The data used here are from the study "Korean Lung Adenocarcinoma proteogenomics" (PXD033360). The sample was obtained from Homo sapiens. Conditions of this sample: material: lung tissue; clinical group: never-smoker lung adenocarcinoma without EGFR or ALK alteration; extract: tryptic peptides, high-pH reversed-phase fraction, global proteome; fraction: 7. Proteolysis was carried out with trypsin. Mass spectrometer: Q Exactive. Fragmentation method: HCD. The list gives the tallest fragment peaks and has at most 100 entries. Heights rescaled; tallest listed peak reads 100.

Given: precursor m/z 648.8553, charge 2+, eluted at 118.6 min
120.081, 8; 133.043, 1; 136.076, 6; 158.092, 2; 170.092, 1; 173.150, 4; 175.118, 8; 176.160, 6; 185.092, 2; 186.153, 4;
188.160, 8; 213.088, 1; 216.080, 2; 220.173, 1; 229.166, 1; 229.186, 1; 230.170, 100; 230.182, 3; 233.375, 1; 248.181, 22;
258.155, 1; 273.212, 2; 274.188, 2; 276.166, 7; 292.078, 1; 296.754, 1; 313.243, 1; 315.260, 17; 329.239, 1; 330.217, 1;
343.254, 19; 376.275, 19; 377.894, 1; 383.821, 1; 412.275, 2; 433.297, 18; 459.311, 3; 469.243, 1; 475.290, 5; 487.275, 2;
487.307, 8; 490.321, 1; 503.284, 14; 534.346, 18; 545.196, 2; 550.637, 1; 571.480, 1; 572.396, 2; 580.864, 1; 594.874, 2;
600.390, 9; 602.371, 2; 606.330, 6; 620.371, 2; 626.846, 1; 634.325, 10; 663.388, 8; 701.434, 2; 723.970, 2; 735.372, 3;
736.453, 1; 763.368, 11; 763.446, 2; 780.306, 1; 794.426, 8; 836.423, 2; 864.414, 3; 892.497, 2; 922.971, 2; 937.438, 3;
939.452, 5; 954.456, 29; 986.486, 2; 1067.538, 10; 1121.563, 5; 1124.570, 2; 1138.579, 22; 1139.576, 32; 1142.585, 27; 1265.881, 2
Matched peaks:
* 376.275 = y1+
* 433.297 = y2+
* 534.346 = y3+
* 663.388 = y4+
* 794.426 = y5+
* 954.456 = y6+
* 343.254 = b1+
* 503.284 = b2+
* 634.325 = b3+
* 763.368 = b4+
* 864.414 = b5+
* 937.438 = y6-NH3+
* 315.260 = a1+
* 475.290 = a2+
* 606.330 = a3+
* 735.372 = a4+
* 836.423 = a5+
* 133.043 = immonium C(cam)
* 230.170 = intact tag
Interpretation: (+229.16)-IC(+57.02)METGK(+229.16), probability 0.99
Elemental formula: C49[13C]8H99N11[15N]2O16S2 | Calculated mass: 1295.6983 Da | Precursor mass error: -1.8 ppm | Intensity explained: 53% | Bond coverage: 6 of 6 | Protein: E3 ubiquitin-protein ligase RNF213 (RNF213, Q63HN8) | Protein positions: 3092-3098 | Taxon: Homo sapiens | Neutral mass: 1295.696 Da